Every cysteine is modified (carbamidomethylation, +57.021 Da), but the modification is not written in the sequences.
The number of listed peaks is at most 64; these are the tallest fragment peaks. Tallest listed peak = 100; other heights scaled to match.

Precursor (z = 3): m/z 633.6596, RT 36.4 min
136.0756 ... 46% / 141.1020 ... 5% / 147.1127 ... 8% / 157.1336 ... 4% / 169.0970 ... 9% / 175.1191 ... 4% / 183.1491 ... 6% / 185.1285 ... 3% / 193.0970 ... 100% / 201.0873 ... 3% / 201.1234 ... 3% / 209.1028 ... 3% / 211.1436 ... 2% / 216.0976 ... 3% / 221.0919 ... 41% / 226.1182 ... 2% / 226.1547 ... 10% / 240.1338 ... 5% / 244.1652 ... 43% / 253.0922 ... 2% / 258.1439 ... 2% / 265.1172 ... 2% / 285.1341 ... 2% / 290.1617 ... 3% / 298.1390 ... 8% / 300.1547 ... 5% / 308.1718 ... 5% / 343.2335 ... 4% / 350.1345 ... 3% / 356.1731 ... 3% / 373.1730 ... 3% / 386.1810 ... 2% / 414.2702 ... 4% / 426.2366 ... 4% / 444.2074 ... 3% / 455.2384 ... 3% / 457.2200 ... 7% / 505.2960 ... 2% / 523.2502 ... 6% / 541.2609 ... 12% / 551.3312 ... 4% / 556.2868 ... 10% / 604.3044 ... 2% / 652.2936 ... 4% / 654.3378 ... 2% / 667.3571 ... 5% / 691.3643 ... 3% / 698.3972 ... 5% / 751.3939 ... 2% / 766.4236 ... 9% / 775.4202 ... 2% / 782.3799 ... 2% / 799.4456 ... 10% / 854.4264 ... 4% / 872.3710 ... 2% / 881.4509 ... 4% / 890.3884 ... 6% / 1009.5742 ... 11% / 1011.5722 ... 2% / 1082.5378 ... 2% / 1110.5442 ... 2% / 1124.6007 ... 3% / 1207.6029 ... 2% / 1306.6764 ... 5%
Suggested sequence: GYEPAEKDPITFHAVPK (very high, 99%)
Formula: C88H131N21O26
Monoisotopic mass: 1897.9574 Da
Explained intensity: 81%
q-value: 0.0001
Source protein: 1-deoxy-D-xylulose-5-phosphate synthase (dxs, Q8XE76)
Residues: 287-303
Observed mass: 1897.957 Da
Identified fragments: 136.0756 (immonium Y), 141.1020 (int(PA-CO)), 147.1127 (y1), 169.0970 (int(PA)), 183.1491 (int(PI-CO)), 193.0970 (a2), 201.0873 (int(AE)), 209.1028 (int(HA)), 211.1436 (int(PI)), 221.0919 (b2), 226.1547 (y2-H2O), 240.1338 (int(EK-H2O)), 244.1652 (y2), 258.1439 (int(EK)), 285.1341 (int(FH)), 298.1390 (int(EPA)), 308.1718 (int(HAV)), 343.2335 (y3), 350.1345 (b3), 356.1731 (int(FHA)), 373.1730 (int(EKD)), 386.1810 (int(TFH)), 414.2702 (y4), 426.2366 (int(PAEK)), 444.2074 (int(AEKD)), 455.2384 (int(FHAV)), 457.2200 (int(TFHA)), 505.2960 (y9^2), 541.2609 (int(PAEKD)), 551.3312 (y5), 667.3571 (int(PITFHA)), 698.3972 (y6), 775.4202 (y14^2), 799.4456 (y7), 872.3710 (b8-H2O), 890.3884 (b8), 1009.5742 (y9), 1124.6007 (y10)

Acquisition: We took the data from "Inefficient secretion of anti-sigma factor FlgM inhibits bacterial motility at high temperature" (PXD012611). The biological material was derived from Escherichia coli. Recorded for this sample: run type: fraction series; material: cells; pool: peptides of all growth temperatures (37°C and 42°C); extract: high pH reversed-phase peptide fraction. Digestion was done with trypsin. The experiment used Q Exactive as its mass spectrometer.